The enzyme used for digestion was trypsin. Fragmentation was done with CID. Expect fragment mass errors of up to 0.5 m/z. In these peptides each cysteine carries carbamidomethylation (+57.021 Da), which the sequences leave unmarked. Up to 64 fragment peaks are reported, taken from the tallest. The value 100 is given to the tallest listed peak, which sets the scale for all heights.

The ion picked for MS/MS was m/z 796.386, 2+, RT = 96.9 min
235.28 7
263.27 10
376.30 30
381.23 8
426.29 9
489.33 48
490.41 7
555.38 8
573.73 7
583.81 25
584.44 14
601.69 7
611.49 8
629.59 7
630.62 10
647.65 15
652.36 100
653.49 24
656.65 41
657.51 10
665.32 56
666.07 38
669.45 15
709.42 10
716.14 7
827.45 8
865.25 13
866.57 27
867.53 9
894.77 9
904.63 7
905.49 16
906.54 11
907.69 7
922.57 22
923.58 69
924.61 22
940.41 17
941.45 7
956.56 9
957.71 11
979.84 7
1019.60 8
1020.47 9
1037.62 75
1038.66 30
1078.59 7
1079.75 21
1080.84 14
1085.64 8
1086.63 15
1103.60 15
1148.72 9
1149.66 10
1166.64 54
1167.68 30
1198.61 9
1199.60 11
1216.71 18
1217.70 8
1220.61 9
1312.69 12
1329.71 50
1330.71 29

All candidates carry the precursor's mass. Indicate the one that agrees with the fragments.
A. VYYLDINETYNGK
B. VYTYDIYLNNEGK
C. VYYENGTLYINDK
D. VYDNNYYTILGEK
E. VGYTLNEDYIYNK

The peptide is VYYENGTLYINDK (C).

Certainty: high
What each peak is:
652.36: y5 or b5-NH3
1037.62: y9
923.58: y8
665.32: y11++
1166.64: y10
1329.71: y11
489.33: y4
1167.68: y10 isotope
376.30: y3
1038.66: y9 isotope
866.57: y7
583.81: y10++
924.61: y8 isotope
922.57: b8-H2O
1216.71: b10
940.41: b8
1086.63: b9-NH3
669.45: b5
1103.60: b9
1312.69: b11-H2O or y11-NH3
1199.60: b10-NH3
1149.66: y10-NH3
263.27: b2
709.42: b6-NH3
867.53: y7 isotope
426.29: b3
1198.61: b10-H2O
827.45: b7
1085.64: b9-H2O
1217.70: b10 isotope
555.38: b4
1019.60: y9-H2O
490.41: y4 isotope
235.28: a2
941.45: b8 isotope